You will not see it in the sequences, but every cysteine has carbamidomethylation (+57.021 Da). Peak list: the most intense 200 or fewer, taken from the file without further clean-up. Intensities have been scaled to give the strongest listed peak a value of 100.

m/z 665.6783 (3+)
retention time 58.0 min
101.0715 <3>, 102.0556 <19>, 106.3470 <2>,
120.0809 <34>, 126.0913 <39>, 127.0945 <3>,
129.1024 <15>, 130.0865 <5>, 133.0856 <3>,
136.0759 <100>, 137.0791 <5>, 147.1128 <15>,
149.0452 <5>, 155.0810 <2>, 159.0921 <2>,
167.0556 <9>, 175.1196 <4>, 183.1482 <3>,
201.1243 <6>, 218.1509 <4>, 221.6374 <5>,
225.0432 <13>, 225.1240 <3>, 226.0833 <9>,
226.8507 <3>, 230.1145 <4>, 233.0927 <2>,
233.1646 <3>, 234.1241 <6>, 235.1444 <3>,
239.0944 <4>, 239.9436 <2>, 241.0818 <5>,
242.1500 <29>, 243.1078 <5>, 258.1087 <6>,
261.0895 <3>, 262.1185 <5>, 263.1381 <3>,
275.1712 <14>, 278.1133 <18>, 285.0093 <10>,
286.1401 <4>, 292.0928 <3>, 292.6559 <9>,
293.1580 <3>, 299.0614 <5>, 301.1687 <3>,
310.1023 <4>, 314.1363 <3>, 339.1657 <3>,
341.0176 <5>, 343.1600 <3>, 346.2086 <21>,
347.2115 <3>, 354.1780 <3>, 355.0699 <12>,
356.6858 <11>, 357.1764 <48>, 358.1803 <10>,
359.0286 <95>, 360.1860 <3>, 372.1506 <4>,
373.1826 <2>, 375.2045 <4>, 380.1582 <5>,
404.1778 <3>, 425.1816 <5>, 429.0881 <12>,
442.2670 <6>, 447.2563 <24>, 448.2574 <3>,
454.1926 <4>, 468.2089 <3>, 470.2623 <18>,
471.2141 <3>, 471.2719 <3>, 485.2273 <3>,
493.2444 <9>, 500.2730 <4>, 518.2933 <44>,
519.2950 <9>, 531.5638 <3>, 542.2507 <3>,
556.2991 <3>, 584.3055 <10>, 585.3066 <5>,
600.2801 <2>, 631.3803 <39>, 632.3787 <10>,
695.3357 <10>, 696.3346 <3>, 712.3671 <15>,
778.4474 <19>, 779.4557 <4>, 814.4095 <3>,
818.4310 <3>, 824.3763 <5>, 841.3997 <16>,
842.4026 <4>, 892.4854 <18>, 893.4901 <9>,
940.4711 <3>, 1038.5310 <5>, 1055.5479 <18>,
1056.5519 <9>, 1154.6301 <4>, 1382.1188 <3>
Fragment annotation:
147.1128 → y1 +K
218.1509 → y2 +A
275.1712 → y3 +G
346.2086 → y4 +A
447.2563 → y5 +T
518.2933 → y6 +A
631.3803 → y7 +L
778.4474 → y8 +F
892.4854 → y9 +N
1055.5479 → y10 +Y
1154.6301 → y11 +V
242.1500 → b2 +[Acetyl]-AK
357.1764 → b3 +D
470.2623 → b4 +I
584.3055 → b5 +N
292.6559 → b5 2+
712.3671 → b6 +Q
356.6858 → b6 2+
841.3997 → b7 +E
940.4711 → b8 +V
129.1024 → y1-H2O
130.0865 → y1-NH3
201.1243 → y2-NH3
1038.5310 → y10-NH3
225.1240 → b2-NH3
339.1657 → b3-H2O
695.3357 → b6-NH3
824.3763 → b7-NH3
600.2801 → b10-H2O 2+
442.2670 → a4
230.1145 → internal-TAG
234.1241 → internal-NF-CO
235.1444 → internal-VY-CO
243.1078 → internal-NQ
258.1087 → internal-QE
262.1185 → internal-NF
263.1381 → internal-VY
278.1133 → internal-YN
343.1600 → internal-DIN
372.1506 → internal-NQE
375.2045 → internal-NFL
425.1816 → internal-YNF
101.0715 → immonium Q
102.0556 → immonium E
120.0809 → immonium F
136.0759 → immonium Y
137.0791 → immonium Y 13C
293.1580 → b5 2+ 13C
347.2115 → y4 13C
358.1803 → b3 13C
448.2574 → y5 13C
519.2950 → y6 13C
585.3066 → b5 13C
632.3787 → y7 13C
696.3346 → b6-NH3 13C
779.4557 → y8 13C
842.4026 → b7 13C
893.4901 → y9 13C
1056.5519 → y10 13C
Possible peptides:
1) [Acetyl]-AKDINQEVYNFLATAGAK | 0.99
Mods: acetylation on the N-terminus
Formula: C89H139N23O29
Error: +1.1 ppm
Protein match: Aconitate hydratase, mitochondrial (ACO2, Q99798)
Residues: 143-160
Species: Homo sapiens
Residues the ladder does not order: A1-K2

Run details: Species: Homo sapiens. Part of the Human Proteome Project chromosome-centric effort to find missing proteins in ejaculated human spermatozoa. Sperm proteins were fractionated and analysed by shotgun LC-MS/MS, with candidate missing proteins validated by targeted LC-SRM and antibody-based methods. Sample details: material: ejaculated spermatozoa. Peptides were produced with trypsin as the protease. Fragmentation was carried out by HCD.